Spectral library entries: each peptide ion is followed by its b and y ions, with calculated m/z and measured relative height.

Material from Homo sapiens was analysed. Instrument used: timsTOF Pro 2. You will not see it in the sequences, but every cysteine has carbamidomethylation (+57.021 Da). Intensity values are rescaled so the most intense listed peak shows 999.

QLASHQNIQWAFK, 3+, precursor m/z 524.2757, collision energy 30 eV
294.181 691 y2
365.218 490 y3
446.735 999 b8²⁺
537.278 98 b5
551.298 687 y4
629.820 981 y10²⁺
665.337 616 b6
665.339 522 y11²⁺
679.356 803 y5
721.881 606 y12²⁺
779.379 388 b7
892.464 321 b8
906.483 669 y7
1020.522 370 b9
1034.542 539 y8

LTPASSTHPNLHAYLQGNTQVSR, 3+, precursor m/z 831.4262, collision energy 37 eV
215.139 937 b2
761.390 730 y7
795.400 999 b8
849.440 58 y15²⁺
889.449 432 y8
917.969 898 y16²⁺
1002.533 413 y9
1091.043 533 y20²⁺
1119.579 384 b11
1139.570 418 y21²⁺
1165.596 739 y10

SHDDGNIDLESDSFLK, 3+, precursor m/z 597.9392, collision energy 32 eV
225.098 113 b2
260.197 223 y2
340.125 248 b3
407.265 193 y3
413.203 336 y7²⁺
469.745 290 y8²⁺
494.297 95 y4
512.174 200 b5
609.324 246 y5
626.216 999 b6
696.356 336 y6
739.301 160 b7
825.399 475 y7
854.328 146 b8
938.483 192 y8
967.412 167 b9
1053.510 292 y9
1166.594 260 y10